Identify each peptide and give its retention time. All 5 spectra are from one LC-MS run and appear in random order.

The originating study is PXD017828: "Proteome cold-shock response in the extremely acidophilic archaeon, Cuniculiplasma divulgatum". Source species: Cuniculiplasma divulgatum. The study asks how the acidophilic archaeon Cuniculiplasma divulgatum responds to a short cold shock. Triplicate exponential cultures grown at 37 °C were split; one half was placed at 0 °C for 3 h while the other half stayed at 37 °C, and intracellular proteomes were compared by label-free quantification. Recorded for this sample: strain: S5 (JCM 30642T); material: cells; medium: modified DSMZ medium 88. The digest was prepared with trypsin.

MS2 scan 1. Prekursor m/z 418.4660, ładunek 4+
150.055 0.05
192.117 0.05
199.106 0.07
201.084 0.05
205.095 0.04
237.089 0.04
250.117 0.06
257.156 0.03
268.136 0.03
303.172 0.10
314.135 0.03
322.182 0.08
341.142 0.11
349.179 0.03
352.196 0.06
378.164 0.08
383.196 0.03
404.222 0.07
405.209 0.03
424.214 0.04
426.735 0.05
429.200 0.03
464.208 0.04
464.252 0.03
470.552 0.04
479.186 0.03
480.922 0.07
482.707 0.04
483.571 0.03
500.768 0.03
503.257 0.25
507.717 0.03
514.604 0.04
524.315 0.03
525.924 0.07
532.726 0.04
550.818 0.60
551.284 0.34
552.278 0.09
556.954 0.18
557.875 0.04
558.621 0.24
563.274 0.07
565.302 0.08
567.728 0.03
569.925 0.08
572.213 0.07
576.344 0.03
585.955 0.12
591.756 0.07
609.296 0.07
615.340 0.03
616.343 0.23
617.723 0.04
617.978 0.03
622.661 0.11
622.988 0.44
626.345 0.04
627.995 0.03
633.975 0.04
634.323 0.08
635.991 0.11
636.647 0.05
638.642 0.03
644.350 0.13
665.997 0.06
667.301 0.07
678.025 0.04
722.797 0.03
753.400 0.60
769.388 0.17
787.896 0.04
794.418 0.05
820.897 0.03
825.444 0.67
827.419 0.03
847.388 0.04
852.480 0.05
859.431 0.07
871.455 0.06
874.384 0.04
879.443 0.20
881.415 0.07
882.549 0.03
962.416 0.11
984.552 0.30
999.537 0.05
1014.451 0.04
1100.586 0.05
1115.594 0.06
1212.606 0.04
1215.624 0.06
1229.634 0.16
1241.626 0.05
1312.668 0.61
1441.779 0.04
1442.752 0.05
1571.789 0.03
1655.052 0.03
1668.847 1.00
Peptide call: ETKPDTFVHLAEQR (99%)
Matched peaks: 1312.668 [y11], 753.400 [y6], 503.257 [y4], 616.343 [y5], 303.172 [y2], 480.922 [y12^3], 1215.624 [y10], 426.735 [y7^2], 852.480 [y7], 1100.586 [y9], 999.537 [y8], 514.604 [y13^3], 314.135 [int(PDT)]
Recorded at 48.1 min

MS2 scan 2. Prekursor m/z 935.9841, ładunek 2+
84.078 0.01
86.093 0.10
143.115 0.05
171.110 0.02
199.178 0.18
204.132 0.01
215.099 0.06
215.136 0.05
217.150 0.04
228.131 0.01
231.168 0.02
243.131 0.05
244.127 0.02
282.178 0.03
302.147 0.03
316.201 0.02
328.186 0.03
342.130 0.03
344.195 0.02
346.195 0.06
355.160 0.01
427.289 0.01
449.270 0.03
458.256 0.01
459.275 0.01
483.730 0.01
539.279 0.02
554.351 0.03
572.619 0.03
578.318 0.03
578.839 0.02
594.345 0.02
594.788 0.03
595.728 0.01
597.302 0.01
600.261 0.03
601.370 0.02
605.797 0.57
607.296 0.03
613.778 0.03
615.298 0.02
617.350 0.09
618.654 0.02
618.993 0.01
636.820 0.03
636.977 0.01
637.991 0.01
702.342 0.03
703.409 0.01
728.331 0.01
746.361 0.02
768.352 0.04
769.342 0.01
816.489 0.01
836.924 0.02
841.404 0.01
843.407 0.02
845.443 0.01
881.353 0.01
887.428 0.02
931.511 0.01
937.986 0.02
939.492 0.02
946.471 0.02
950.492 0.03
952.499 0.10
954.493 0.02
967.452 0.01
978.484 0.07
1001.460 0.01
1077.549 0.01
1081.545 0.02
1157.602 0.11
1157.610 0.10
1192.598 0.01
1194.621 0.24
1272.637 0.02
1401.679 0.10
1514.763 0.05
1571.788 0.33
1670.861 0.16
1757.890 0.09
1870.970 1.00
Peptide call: LSVGIEDPEDLKEELGK (99%)
Matched peaks: 1870.970 [precursor], 1571.788 [y14], 1670.861 [y15], 1157.602 [y10], 1401.679 [y12], 1757.890 [y16], 1514.763 [y13], 342.130 [int(EDP)], 636.820 [y11^2], 282.178 [b3-H2O], 1272.637 [y11], 931.511 [y8], 816.489 [y7], 703.409 [y6], 204.132 [y2]
Recorded at 59.1 min

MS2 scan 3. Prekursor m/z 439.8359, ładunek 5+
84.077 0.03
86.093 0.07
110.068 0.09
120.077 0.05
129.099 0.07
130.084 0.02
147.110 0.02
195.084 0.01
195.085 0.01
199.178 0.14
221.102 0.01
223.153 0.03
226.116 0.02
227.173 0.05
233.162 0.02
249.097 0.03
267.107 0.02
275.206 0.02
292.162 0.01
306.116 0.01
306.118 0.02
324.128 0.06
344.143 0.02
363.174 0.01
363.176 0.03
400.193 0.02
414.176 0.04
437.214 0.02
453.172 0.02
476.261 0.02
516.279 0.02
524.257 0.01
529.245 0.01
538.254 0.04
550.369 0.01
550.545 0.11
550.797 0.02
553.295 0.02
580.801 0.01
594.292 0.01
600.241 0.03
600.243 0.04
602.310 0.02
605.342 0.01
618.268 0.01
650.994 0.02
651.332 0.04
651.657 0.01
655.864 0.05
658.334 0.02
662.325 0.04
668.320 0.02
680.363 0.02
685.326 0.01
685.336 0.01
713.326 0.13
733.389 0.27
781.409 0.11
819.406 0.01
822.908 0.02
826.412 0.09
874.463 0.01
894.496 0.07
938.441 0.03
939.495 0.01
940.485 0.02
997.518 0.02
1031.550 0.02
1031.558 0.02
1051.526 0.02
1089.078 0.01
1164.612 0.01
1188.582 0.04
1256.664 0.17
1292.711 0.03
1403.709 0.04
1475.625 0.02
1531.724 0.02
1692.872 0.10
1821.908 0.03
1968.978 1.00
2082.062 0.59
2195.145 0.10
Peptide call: LLFEHGEIPQHIIDDYKK (99%)
Matched peaks: 1968.978 [y16], 2082.062 [y17], 1256.664 [y10], 199.178 [a2], 781.409 [y6], 1692.872 [y14], 2195.145 [precursor], 826.412 [b7], 894.496 [y7], 324.128 [int(EHG)], 227.173 [b2], 414.176 [int(FEH)], 651.332 [b11^2], 1821.908 [y15], 249.097 [int(EH-H2O)], 363.176 [int(PQH)], 437.214 [int(HGEI)], 275.206 [y2], 668.320 [y5], 344.143 [int(IDD)], 516.279 [y8^2], 306.118 [int(EHG-H2O)], 476.261 [int(IPQH)], 130.084 [y1-NH3], 267.107 [int(EH)], 553.295 [y4], 147.110 [y1], 1031.550 [y8], 453.172 [int(EHGE)], 226.116 [int(PQ)], 939.495 [b8], 292.162 [int(YK)], 1164.612 [b10]
Recorded at 57.1 min

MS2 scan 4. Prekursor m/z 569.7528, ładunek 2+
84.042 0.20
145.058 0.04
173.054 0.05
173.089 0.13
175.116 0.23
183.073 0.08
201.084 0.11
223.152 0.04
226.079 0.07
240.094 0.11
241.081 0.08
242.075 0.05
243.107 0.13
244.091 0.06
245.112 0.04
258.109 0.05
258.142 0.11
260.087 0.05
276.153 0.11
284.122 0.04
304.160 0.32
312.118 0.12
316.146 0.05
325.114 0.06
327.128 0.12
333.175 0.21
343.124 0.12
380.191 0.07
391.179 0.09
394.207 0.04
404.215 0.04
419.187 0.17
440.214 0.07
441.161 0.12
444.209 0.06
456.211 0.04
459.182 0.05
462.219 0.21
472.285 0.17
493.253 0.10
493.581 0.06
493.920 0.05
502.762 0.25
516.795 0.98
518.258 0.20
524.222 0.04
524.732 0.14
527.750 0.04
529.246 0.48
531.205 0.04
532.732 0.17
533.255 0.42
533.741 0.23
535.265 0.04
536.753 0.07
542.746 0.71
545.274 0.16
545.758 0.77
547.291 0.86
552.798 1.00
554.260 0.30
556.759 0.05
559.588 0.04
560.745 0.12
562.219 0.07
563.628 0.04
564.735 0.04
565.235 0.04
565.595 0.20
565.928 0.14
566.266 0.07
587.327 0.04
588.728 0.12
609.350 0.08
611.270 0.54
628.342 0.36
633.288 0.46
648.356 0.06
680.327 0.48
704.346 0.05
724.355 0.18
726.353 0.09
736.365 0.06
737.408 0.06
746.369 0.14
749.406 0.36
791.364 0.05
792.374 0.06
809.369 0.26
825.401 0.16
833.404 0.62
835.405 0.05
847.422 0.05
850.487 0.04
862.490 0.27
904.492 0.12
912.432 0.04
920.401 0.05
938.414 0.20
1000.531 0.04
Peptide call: EAEEFAEADK (90%)
Matched peaks: 680.327 [y6], 533.255 [y5], 809.369 [y7], 462.219 [y4], 333.175 [y3], 938.414 [y8], 173.089 [a2], 312.118 [b3-H2O], 560.745 [precursor-H2O^2], 441.161 [b4-H2O], 201.084 [b2], 183.073 [b2-H2O], 444.209 [y4-H2O], 920.401 [y8-H2O], 791.364 [y7-H2O], 316.146 [y3-NH3], 245.112 [y2-NH3]
Recorded at 37.2 min

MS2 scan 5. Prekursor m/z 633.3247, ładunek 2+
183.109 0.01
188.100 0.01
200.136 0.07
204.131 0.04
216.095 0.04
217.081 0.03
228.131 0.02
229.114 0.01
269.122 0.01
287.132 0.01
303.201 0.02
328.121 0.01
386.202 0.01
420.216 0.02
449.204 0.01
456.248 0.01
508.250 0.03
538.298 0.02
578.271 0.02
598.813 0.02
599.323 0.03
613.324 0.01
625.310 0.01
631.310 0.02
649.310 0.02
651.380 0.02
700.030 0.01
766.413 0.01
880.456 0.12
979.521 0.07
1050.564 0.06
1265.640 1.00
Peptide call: NTAVNDITYVR (99%)
Matched peaks: 1265.640 [precursor], 880.456 [y7], 979.521 [y8], 1050.564 [y9], 216.095 [b2], 651.380 [y5], 538.298 [y4], 420.216 [y3-NH3], 287.132 [b3], 386.202 [b4], 766.413 [y6], 188.100 [a2], 269.122 [b3-H2O]
Recorded at 46.2 min